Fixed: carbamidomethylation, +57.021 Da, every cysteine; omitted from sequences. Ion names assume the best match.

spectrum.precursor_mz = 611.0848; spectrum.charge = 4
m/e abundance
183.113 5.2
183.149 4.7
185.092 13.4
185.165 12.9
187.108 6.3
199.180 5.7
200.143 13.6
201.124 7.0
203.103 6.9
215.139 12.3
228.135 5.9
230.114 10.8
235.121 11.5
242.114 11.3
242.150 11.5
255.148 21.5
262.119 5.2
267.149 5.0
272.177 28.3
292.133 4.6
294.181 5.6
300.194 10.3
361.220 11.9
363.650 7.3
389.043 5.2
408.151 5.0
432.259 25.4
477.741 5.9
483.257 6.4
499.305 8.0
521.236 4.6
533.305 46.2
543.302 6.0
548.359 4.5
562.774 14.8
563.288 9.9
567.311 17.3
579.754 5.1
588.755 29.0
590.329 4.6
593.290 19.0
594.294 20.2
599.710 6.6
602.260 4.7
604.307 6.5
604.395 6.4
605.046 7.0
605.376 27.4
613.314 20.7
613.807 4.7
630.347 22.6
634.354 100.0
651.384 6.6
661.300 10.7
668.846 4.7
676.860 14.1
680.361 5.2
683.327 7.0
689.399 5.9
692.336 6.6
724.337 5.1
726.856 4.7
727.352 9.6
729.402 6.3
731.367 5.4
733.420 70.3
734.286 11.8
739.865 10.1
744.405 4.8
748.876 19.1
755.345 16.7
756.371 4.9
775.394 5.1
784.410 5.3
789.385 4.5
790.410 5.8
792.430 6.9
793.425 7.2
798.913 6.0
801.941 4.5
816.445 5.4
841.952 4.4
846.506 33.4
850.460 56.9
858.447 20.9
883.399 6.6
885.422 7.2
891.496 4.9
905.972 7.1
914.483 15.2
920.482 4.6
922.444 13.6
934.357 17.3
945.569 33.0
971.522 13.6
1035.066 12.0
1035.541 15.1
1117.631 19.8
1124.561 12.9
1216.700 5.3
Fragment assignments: no assignments
Top candidate: no reliable match

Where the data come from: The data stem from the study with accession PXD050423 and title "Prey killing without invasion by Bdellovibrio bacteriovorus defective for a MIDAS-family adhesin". Experimental condition: organism: Escherichia coli prey with Bdellovibrio bacteriovorus predator; strain: B. bacteriovorus HD100 Δbd0875 on E. coli S17-1; material: empty bdelloplasts enriched by Percoll gradient; genotype: predator deletion of bd0875 (MIDAS adhesin). Cleaved with trypsin. The fragmentation method was HCD, and the measurements were made on Q Exactive.